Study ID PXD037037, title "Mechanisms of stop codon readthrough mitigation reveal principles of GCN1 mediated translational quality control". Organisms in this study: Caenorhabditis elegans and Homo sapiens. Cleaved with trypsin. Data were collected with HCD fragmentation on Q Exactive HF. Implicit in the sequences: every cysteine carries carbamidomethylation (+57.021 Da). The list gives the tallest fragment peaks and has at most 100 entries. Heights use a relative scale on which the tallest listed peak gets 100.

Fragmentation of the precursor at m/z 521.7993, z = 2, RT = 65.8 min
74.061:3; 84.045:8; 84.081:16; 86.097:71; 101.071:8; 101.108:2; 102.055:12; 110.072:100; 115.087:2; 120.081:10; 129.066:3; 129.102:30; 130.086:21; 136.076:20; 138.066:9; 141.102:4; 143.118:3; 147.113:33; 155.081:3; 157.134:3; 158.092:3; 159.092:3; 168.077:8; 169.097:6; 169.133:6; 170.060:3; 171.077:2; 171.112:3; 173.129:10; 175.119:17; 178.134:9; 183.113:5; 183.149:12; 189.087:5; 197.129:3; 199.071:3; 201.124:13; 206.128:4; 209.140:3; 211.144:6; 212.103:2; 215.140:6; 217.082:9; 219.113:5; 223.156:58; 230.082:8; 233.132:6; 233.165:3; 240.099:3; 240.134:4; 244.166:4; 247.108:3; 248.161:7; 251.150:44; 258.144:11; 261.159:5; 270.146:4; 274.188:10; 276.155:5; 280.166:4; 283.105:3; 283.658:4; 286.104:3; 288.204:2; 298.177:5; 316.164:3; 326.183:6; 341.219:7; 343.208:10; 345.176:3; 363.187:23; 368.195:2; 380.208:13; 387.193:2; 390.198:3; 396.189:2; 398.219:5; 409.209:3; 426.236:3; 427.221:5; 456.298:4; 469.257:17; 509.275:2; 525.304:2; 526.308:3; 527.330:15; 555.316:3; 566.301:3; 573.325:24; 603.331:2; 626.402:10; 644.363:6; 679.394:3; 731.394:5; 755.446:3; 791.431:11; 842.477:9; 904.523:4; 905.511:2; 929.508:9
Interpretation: ISSEVAIPAR
ID confidence: very strong, 99%
Modified residues: none | Monoisotopic mass: 1041.5819 Da | Error: +2.1 ppm | Share of listed intensity explained: 22% | Backbone bonds with an ion: 8 of 9 | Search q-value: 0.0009 | Organism: Caenorhabditis elegans | Observed mass: 1041.584 Da | Residues whose order the peaks leave open: P8-A9
Interpreted peaks:
86.097: imm. L/I
175.119: y(1)
527.330: y(5)
201.124: b(2)
102.055: imm. E
343.208: y(3)
173.129: a(2)
626.402: y(6)
929.508: y(9)
842.477: y(8)
84.045: imm. E-18
326.183: y(3)-17
183.113: b(2)-18
456.298: y(4)
270.146: b(3)-18
158.092: y(1)-17
755.446: y(7)